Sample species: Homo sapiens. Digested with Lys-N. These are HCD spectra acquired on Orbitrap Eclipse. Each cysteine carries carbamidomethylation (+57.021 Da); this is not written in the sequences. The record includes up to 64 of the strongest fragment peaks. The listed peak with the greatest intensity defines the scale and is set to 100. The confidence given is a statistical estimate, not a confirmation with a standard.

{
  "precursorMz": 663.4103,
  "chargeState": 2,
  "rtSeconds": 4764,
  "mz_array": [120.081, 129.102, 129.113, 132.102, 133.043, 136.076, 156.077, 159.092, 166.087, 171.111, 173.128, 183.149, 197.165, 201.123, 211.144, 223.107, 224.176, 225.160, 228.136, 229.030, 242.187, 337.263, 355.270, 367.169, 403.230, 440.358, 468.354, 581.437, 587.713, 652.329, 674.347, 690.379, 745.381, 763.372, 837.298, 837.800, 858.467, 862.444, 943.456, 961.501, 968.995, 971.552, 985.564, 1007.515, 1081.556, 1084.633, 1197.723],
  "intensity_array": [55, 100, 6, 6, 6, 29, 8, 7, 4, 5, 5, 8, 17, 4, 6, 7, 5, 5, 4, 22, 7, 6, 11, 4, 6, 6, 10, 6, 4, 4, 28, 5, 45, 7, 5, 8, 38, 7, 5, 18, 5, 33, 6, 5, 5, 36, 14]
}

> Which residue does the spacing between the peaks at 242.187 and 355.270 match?
They sit 113.083 apart, and that matches leucine or isoleucine (L/I) (residue mass 113.084).

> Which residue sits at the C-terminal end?
Aspartate, written D.

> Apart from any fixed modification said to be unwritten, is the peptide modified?
No, nothing to report.

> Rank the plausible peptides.
KLLLLAGVDRLD (near certain)

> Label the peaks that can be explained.
Imm-R at 129.113 | b2-H2O at 224.176 | b2-NH3 at 225.160 | int. AGV at 228.136 | b2 at 242.187 | b3-H2O at 337.263 | b3 at 355.270 | y3 at 403.230 | a4 at 440.358 | b4 at 468.354 | b5 at 581.437 | y6 at 674.347 | y7 at 745.381 | y8 at 858.467 | y9 at 971.552 | y10 at 1084.633 | y11 at 1197.723

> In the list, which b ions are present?
b2, b3, b4 and b5.